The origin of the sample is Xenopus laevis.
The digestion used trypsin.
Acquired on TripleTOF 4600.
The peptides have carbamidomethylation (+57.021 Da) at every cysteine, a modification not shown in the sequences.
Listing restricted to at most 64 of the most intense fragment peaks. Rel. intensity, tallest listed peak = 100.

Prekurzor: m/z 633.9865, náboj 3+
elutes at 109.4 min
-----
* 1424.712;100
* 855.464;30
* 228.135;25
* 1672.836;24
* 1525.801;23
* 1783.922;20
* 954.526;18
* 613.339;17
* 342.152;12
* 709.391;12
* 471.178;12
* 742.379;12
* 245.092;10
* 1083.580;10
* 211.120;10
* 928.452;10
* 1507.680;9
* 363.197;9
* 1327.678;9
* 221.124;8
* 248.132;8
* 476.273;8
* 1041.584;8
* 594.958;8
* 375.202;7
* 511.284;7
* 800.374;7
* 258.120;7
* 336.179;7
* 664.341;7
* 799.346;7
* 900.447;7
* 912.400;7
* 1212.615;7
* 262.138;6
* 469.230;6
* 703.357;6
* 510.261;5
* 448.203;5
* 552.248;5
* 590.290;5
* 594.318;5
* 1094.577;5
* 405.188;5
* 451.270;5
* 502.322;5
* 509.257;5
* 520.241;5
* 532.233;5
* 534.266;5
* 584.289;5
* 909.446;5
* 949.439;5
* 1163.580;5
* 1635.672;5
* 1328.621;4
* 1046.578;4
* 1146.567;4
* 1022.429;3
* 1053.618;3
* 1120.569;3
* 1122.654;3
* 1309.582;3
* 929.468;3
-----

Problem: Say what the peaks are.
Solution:
262.138: y2
363.197: y3
476.273: y4
613.339: y5
742.379: y6
855.464: y7
954.526: y8
1083.580: y9
1212.615: y10
1424.712: y12
509.257: y13+++
1672.836: y14
228.135: b2
375.202: b3
799.346: b7-H2O
471.178: internal PDEE

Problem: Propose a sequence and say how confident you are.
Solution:
* VQFTPDEEVLEHITDK, probability 99%